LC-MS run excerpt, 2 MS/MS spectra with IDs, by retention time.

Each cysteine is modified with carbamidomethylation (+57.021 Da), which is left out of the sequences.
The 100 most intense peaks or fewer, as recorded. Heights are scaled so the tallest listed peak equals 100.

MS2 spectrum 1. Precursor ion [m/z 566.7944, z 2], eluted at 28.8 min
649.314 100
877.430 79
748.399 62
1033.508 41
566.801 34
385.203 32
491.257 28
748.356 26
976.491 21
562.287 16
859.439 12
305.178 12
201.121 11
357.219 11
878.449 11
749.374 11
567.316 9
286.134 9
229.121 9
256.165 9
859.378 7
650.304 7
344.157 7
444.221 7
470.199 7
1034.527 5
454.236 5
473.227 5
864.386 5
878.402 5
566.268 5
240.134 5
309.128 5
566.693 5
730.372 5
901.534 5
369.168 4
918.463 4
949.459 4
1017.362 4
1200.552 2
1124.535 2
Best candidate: VGVEVSAADGTK, probability 0.99
Theoretical neutral mass: 1131.5772 Da; Share of listed intensity explained: 49%; Measured neutral mass: 1131.574 Da
Labelled peaks:
b3	256.17
y3	305.18
b4	385.20
y5-H2O	473.23
y6	562.29
y7	649.31
y8-H2O	730.37
y9	877.43
y10	976.49
y11	1033.51

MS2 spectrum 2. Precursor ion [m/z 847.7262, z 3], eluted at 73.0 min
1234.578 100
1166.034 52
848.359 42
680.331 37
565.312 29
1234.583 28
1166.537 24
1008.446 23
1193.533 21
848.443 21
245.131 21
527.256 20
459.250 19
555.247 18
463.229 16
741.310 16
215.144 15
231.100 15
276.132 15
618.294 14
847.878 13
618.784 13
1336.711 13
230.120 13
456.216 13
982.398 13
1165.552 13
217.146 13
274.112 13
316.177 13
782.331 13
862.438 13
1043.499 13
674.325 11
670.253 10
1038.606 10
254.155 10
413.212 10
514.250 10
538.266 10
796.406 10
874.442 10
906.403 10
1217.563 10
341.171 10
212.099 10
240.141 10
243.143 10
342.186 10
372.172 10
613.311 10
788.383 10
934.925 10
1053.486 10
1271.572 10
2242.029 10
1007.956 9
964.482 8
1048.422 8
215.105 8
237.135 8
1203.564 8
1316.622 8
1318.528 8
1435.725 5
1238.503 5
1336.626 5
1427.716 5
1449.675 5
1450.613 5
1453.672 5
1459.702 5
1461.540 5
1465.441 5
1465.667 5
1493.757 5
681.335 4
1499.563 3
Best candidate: GGPPFAFIEFEDPRDADDAVYGR, probability 0.90
Theoretical neutral mass: 2540.1608 Da; Share of listed intensity explained: 18%; Measured neutral mass: 2540.157 Da
Labelled peaks:
b3	212.10
b5	456.22
b6	527.26
y5	565.31
b7	674.33
y6	680.33
y6 13C	681.34
y17++	1007.96
y18++	1043.50
y20++	1165.55
y11-NH3	1217.56
y11	1234.58

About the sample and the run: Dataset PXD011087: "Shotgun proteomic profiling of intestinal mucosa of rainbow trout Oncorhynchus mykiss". The sample analysed here came from Oncorhynchus mykiss. The sample: material: posterior intestinal mucosa; treatment: Yersinia ruckeri biotype 2 (A7959-11) bath exposure; time: 3 days post exposure; extract: FASP tryptic digest. The digesting enzyme was trypsin. Tandem mass spectra were obtained on TripleTOF 5600.